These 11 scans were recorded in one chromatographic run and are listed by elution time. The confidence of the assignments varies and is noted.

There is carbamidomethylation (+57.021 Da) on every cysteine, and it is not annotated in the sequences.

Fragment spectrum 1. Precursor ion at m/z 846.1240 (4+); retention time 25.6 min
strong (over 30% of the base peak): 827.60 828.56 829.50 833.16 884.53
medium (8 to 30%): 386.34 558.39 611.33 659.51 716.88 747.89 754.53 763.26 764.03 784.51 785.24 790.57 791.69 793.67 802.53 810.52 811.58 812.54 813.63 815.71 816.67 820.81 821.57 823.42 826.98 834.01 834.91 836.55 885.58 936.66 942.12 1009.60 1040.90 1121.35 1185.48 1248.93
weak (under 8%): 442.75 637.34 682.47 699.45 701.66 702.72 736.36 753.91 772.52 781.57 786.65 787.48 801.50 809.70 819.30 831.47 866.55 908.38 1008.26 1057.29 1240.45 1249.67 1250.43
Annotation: y5+ 558.39, y6+ +T 659.51, y8+ +PQ 884.53, y8++ 442.75, y14++ 828.56, b19++ 1185.48, b20++ +Q 1249.67, y8-H2O+ 866.55, y8+ M+1 885.58
Proposed peptides: {"EEEKM[Oxidation]QVDQEEPHTEEQ[Deamidated]QQQPQTPAENK": "20%", "EEEKM[Oxidation]QVDQ[Deamidated]EEPHTEEQQQQPQTPAENK": "20%", "EEEKM[Oxidation]QVDQEEPHTEEQQQQPQTPAENK at M+1": "20%", "EEEKM[Oxidation]QVDQEEPHTEEQQ[Deamidated]QQPQTPAENK": "15%", "other": "25%"}

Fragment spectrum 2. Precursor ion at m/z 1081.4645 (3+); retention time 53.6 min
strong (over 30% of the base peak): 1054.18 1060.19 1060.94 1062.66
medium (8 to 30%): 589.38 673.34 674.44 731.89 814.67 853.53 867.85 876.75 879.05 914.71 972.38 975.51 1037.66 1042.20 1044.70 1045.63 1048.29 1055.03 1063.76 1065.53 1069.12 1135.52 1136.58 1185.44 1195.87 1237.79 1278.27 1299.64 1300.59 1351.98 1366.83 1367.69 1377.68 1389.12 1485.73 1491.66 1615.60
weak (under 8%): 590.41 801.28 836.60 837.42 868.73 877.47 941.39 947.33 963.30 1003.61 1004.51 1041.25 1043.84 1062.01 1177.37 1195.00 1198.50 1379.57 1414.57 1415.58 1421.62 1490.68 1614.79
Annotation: y8+ 853.53, y11+ +TED 1198.50, y12+ +T 1299.64, y13+ +D 1414.57, y14+ +A 1485.73, y15+ +E 1614.79, y16++ +H 876.75, y19++ +NQI 1054.18, y21++ +FD 1185.44, y22++ +W 1278.27, y23++ +M[Oxidation] 1351.98, y24+++ +H 947.33, y27+++ +TVA 1037.66, b9+ 1135.52, b11+ +NQ 1377.68, b13++ +IH 814.67, b14++ +E 879.05, b15++ +A 914.71, b16++ +D 972.38, b20++ 1195.00, b24++ 1366.83, b9+ M+1 1136.58, y12+ M+1 1300.59, y13+ M+1 1415.58
Proposed peptides: {"MTVAHM[Oxidation]WFDNQIHEADTTEDQSGATFDK at M+1": "35%", "MTVAHM[Oxidation]WFDN[Deamidated]QIHEADTTEDQSGATFDK": "25%", "M[Oxidation]TVAHMWFDNQIHEADTTEDQSGATFDK at M+1": "20%", "MTVAHM[Oxidation]WFDNQ[Deamidated]IHEADTTEDQSGATFDK": "10%"}

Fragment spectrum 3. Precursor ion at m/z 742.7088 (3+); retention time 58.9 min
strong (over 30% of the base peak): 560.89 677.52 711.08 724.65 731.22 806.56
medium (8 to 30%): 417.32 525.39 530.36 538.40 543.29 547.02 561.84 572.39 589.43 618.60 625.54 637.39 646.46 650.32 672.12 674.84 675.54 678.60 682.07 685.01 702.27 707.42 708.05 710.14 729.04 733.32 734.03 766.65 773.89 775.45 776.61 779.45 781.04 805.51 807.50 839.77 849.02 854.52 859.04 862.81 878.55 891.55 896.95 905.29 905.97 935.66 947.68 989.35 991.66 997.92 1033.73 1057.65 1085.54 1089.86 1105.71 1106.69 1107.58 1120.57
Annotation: y3+ +KNR 417.32, y4+ +I 530.36, y7+ +FSN 878.55, y8+ +I 991.66, y13++ 805.51, b10++ 618.60, b11++ +I 674.84, b14++ +FSN 849.02, a5+ 589.43
Proposed peptides: {"KLM[Oxidation]LDTWN[Deamidated]ESIFSNIKNR": "40%", "other": "60%"}

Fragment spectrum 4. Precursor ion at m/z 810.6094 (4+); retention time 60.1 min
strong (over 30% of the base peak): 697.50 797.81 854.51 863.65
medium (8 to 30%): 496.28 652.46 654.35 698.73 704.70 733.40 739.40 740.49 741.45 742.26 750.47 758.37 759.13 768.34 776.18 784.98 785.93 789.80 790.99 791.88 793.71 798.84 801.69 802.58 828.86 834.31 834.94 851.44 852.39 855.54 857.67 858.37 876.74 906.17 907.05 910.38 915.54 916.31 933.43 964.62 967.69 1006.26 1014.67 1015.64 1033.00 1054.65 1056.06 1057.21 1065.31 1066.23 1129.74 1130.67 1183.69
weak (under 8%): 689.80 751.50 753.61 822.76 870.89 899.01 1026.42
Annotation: y4+ 496.28, y6+ +GV 652.46, y7+ +S 739.40, b14++ 870.89, b17++ +ADT 1014.67, b18++ +T 1065.31, b19++ +E 1129.74, b19+++ 753.61
Proposed peptides: {"MTVAHMWFDNQIHEADTTENQSGVSFDK at M+1": "25%", "MTVAHMWFDN[Deamidated]QIHEADTTENQSGVSFDK": "10%", "MTVAHMWFDNQIHEADTTEN[Deamidated]QSGVSFDK": "10%", "other": "55%"}

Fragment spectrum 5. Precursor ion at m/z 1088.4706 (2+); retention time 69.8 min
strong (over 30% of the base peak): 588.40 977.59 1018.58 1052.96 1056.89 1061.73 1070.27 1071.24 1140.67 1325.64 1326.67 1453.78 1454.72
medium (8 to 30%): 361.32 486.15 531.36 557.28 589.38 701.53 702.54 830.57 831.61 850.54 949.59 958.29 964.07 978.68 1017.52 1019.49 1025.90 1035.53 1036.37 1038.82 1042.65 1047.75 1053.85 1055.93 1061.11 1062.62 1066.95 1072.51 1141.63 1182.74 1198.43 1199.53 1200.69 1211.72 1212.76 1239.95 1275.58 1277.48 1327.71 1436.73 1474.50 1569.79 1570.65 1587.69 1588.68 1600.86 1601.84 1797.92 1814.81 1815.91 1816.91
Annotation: y3+ +GER 361.32, y5+ +GL 531.36, y6+ +G 588.40, y7+ +L 701.53, y8+ +E 830.57, y9+ +M[Oxidation] 977.59, y10+ +Y 1140.67, y11+ +A 1211.72, y12+ +N 1325.64, y13+ +Q 1453.78, y14+ +F 1600.86, y17++ +QDA 958.29, b7+ 850.54, b9+ +NA 1035.53, b13+ 1587.69, b16+ +GGL 1814.81, y13-NH3+ 1436.73, b5-H2O+ 557.28, b9-H2O+ 1017.52, b13-H2O+ 1569.79, b13-NH3+ 1570.65, b16-NH3+ 1797.92, y6+ M+1 589.38, y7+ M+1 702.54, y8+ M+1 831.61, y9+ M+1 978.68, y10+ M+1 1141.63, y11+ M+1 1212.76, y12+ M+1 1326.67, y13+ M+1 1454.72, b13+ M+1 1588.68, y14+ M+1 1601.84, b16+ M+1 1815.91
Proposed peptides: {"EMQDAFQNAYM[Oxidation]ELGGLGER at M+1": "85%", "other": "15%"}

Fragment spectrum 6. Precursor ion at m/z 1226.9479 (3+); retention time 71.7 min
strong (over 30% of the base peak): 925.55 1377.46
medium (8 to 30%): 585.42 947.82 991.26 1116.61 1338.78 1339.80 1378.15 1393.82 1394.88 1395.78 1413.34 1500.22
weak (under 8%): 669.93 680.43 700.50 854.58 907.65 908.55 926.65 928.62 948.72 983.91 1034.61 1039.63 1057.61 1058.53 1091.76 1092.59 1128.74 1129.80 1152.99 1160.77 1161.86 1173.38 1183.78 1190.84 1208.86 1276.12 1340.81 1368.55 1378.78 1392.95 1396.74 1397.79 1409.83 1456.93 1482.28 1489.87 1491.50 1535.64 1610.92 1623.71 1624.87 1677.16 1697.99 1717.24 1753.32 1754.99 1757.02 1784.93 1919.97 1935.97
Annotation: y5+ 585.42, y6+ +D 700.50, y8+ +DI 928.62, y9+ +E 1057.61, y10+ +A 1128.74, y12+ +PL 1338.78, y12++ 669.93, y13+ +A 1409.83, y18++ 947.82, y21++ +YSS 1116.61, y22++ +L 1173.38, y27++ 1377.46, y28++ +A 1413.34, y29++ +S 1456.93, y30++ +S 1500.22, b7+ 680.43, b9+ +SS 854.58, b10+ +A 925.55, b17+ 1610.92, b18+ +S 1697.99, b19+ +S 1784.93, b21++ +PV 991.26, b27++ 1276.12, b10+ M+1 926.65, y9+ M+1 1058.53, y10+ M+1 1129.80, y12+ M+1 1339.80
Proposed peptides: {"AEPTPLASSAPPAGSLYSSPVN[Deamidated]SSAPLAEDIDPELAR": "85%", "other": "15%"}

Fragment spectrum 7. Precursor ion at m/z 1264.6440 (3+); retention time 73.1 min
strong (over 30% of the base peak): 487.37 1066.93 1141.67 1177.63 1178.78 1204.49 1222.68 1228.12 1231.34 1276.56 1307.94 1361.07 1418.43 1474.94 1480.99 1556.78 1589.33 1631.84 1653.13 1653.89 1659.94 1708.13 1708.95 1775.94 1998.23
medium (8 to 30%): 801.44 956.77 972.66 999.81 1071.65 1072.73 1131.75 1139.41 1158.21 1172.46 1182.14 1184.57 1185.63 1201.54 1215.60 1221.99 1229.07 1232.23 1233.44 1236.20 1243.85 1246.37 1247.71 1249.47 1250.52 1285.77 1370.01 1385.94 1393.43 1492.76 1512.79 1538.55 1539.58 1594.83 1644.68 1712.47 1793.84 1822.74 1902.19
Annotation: y4+ 487.37, y8+ 956.77, y9+ +D 1071.65, y10+ +L 1184.57, y11+ +T 1285.77, y13+ +QV 1512.79, y14+ +F 1659.94, y17+ +PQL 1998.23, y17++ 999.81, y22++ 1307.94, y25++ +ACD 1480.99, y26++ +D 1538.55, y27++ +L 1594.83, y29++ +PE 1708.13, y31++ +TK 1822.74, b10+ 1177.63, b11+ +V 1276.56, b15+ 1793.84, b18++ +PQL 1066.93, b20++ +FQ 1204.49, b23++ +VTL 1361.07, b24++ +D 1418.43, b25++ +I 1474.94, b28++ +EVQ 1653.13, y21-H2O++ 1249.47, b15-H2O+ 1775.94, y31+++ or b31+++ 1215.60
Proposed peptides: {"FTKPELDACDVPEKYPQLFQVTLDIEVQPQDK at M+1": "75%", "FTKPELDACDVPEKYPQ[Deamidated]LFQVTLDIEVQPQDK": "20%"}

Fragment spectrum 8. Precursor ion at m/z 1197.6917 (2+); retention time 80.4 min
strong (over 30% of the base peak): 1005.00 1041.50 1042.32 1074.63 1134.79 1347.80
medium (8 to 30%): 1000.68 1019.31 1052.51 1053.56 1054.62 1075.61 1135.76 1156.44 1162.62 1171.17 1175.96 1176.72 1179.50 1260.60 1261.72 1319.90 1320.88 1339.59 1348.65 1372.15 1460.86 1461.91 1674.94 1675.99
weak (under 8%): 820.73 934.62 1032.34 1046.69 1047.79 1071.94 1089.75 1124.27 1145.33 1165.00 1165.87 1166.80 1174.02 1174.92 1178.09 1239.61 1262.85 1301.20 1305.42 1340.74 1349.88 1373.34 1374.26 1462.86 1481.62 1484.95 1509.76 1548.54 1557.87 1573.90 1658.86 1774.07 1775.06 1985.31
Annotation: y9+ 1074.63, y11+ +GE 1260.60, y12+ +S 1347.80, y13+ +L 1460.86, y14+ +L 1573.90, y15+ +T 1674.94, y16+ +V 1774.07, y19++ +PPL 1041.50, b8+ 820.73, b10+ +LL 1046.69, b13+ +SGE 1319.90, b10+ M+1 1047.79, y9+ M+1 1075.61, y11+ M+1 1261.72, b13+ M+1 1320.88, y12+ M+1 1348.65, y13+ M+1 1461.91, y15+ M+1 1675.99, y16+ M+1 1775.06
Proposed peptides: {"KLAPPLVTLLSGEPEVQYVALR at M+1": "60%", "KLAPPLVTLLSGEPEVQ[Deamidated]YVALR": "5%", "other": "35%"}

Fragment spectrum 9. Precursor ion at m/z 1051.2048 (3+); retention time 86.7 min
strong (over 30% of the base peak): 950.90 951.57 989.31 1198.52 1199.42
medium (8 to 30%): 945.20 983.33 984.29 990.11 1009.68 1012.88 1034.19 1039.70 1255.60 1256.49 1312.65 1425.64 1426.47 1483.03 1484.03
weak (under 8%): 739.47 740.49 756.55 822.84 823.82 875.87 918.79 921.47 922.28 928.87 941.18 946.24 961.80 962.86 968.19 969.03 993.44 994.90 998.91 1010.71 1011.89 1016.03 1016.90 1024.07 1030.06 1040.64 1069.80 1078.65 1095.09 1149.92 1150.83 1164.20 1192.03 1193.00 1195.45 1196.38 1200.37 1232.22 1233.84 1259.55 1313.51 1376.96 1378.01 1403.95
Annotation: nothing assigned
Proposed peptides: none found

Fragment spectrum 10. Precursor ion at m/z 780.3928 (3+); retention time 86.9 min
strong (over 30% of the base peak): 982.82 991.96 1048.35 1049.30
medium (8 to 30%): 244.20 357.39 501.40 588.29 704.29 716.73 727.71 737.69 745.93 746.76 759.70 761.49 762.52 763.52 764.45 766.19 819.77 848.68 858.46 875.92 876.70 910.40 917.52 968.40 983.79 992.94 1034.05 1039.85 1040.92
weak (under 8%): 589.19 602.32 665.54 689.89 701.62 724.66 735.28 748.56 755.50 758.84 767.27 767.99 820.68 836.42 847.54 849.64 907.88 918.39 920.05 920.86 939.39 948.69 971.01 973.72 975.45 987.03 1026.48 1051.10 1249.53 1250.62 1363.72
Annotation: y2+ +PK 244.20, y3+ +L 357.39, y5+ +SG 501.40, y6+ +S 588.29, y7+ +I 701.62, y8+ +F 848.68, b12+ 1249.53, b14++ +LQ 745.93, b15++ +F 819.77, b16++ +I 875.92, b19++ +SSG 991.96, b20++ +L 1048.35, b17-H2O++ 910.40, b19-H2O++ 982.82
Proposed peptides: {"VAMQDATAQMAMLQFISSGLPK at M+1": "50%", "VAMQDATAQ[Deamidated]MAMLQFISSGLPK": "15%", "VAMQ[Deamidated]DATAQMAMLQFISSGLPK": "15%", "other": "20%"}

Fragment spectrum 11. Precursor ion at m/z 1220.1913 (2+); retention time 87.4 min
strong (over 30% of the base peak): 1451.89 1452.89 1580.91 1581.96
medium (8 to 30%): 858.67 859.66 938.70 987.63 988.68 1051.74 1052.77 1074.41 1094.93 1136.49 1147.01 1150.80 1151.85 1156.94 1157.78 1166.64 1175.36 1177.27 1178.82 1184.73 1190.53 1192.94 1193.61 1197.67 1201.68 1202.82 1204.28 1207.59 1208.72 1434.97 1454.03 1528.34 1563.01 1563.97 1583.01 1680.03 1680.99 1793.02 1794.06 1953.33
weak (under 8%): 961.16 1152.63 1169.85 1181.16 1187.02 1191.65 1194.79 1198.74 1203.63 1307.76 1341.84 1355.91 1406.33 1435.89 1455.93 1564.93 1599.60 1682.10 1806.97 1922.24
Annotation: y8+ 938.70, y9+ +I 1051.74, y10+ +V 1150.80, y13+ +PFG 1451.89, y14+ +E 1580.91, y15+ +V 1680.03, y16+ +L 1793.02, y17++ +Q 961.16, y19++ +LL 1074.41, b7+ 858.67, b8+ +E 987.63, y9+ M+1 1052.77, y13+ M+1 1452.89, y14+ M+1 1581.96, y16+ M+1 1794.06
Proposed peptides: {"YQLLQLVEPFGVISNHLILNK at M+1": "45%", "YQLLQLVEPFGVISN[Deamidated]HLILNK": "20%", "YQLLQLVEPFGVISNHLILN[Deamidated]K": "10%", "other": "25%"}

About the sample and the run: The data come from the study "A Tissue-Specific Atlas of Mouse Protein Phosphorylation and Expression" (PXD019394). This sample is of Mus musculus origin. Experimental condition: run type: fraction series; material: brain; extract: whole proteome, in-gel tryptic digest; fraction: 5. Proteolysis was carried out with trypsin. Which instrument and fragmentation? LTQ Orbitrap and CID. MS2 resolution: low (0.5 m/z tolerance).